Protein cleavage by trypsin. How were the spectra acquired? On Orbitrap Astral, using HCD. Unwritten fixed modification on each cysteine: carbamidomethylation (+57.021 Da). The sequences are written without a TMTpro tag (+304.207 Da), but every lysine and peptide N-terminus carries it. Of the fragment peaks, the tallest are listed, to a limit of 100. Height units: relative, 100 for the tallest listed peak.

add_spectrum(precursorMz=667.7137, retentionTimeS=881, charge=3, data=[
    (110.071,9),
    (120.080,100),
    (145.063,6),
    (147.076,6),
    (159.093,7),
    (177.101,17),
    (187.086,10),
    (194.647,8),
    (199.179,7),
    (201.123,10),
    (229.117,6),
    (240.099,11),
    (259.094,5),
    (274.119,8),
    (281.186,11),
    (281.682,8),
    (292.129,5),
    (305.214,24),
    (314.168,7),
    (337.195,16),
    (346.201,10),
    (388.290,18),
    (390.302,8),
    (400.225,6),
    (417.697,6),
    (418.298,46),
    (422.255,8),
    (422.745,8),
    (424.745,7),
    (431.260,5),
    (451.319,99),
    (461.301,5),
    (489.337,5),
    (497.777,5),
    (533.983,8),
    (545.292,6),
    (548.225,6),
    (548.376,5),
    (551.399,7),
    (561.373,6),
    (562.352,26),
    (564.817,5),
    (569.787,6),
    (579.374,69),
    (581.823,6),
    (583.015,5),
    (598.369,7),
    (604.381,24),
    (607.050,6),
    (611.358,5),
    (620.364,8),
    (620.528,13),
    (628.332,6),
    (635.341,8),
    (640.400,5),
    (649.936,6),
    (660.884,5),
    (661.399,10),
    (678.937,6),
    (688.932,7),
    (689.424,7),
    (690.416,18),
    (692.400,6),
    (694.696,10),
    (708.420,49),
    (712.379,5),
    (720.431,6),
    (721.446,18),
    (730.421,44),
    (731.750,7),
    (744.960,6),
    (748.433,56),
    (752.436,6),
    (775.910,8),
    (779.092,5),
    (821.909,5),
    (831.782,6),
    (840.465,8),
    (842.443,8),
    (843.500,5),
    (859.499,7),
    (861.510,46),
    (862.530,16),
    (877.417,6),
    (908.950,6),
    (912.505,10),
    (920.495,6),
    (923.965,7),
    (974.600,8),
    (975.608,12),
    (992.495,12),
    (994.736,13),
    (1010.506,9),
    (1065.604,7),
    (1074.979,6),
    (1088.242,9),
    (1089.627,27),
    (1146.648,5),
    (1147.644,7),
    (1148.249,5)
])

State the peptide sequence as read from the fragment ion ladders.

Taking the precursor at m/z 667.7137 with its charge of 3+, we get a neutral mass of 2000.119 Da.

With water plus a proton (19.018) as the starting point, the y ladder from the C-terminus reads:
y1 451.319: +432.301 = K(+304.21)
y2 579.374: +128.055 = Q
y3 708.420: +129.046 = E
y5 912.505: +204.085 = a gap that may be F + G (this step gives no order)
Last y ion to whole peptide (MH+): 1088.62 = unidentified residues

b ions, from the N-terminus, starting at a proton (1.007):
b1 418.298: +417.291 = L/I with the terminal +304.21
b2 604.381: +186.083 = W
b3 661.399: +57.018 = G
b4 748.433: +87.034 = S
b5 861.510: +113.077 = L/I
b6 974.600: +113.090 = L/I
b7 1089.627: +115.027 = D
b8 1146.648: +57.021 = G

Joining the ladders at b 1146.648 and y 708.420: 147.07 = F

The matching peptide is LWGSLLDGFEQK; 2000.123 Da is its calculated mass. The mass differences alone cannot distinguish L from I.

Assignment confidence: almost certain
Peak labels:
120.080	Imm-F
159.093	Imm-W
201.123	internal SL
229.117	internal LD
281.682	y2-17^2
305.214	whole tag
346.201	y3-17^2
390.302	a1
418.298	b1
451.319	y1
562.352	y2-17
579.374	y2
604.381	b2
661.399	b3
690.416	y3-18
708.420	y3
720.431	a4
730.421	b4-18
748.433	b4
843.500	b5-18
861.510	b5
912.505	y5
974.600	b6
1010.506	y6-17
1089.627	b7
1146.648	b8
1147.644	b8 iso1